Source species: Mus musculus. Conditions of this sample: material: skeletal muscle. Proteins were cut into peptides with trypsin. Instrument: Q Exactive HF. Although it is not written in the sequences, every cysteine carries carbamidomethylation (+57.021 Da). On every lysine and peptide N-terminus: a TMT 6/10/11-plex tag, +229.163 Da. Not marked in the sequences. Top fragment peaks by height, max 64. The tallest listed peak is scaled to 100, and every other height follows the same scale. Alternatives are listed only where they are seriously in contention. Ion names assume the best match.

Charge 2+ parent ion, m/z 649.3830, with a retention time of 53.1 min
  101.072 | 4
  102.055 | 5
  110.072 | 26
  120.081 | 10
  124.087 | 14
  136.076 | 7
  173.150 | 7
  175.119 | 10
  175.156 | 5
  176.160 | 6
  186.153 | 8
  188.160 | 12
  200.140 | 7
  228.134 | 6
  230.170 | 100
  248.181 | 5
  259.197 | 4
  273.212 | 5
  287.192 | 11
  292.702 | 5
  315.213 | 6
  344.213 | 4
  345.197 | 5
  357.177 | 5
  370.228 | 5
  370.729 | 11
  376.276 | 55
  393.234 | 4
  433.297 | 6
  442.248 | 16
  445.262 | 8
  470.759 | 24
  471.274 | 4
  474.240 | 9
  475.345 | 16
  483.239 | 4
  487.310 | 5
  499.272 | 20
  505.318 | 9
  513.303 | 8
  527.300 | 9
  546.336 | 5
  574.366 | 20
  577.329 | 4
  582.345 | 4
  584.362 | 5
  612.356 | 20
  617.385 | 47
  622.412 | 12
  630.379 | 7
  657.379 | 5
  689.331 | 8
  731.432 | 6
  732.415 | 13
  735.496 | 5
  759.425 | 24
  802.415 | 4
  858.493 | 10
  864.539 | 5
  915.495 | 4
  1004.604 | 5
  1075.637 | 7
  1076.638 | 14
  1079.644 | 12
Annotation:
ion	m/z
imm(E)	102.055
imm(F)	120.081
whole tag	230.170
a1	259.197
b1	287.192
b2-CH4SO	370.228
y1	376.276
y2	475.345
b3-CH4SO	499.272
b4-CH4SO	612.356
p-CH4SO^2	617.385
y3	622.412
y4	735.496
b5-CH4SO	759.425
b6-CH4SO	858.493
y5	864.539
Ranked matches: {"GM[+15.9949]ELFVK": 0.99}
Elemental formula: C54[13C]8H102N10[15N]2O15S
Calculated monoisotopic mass: 1296.7517 Da
Mass error: -0.2 ppm
Bond coverage: 6 of 6
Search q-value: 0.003
Organism: Mus musculus
Precursor neutral mass: 1296.751 Da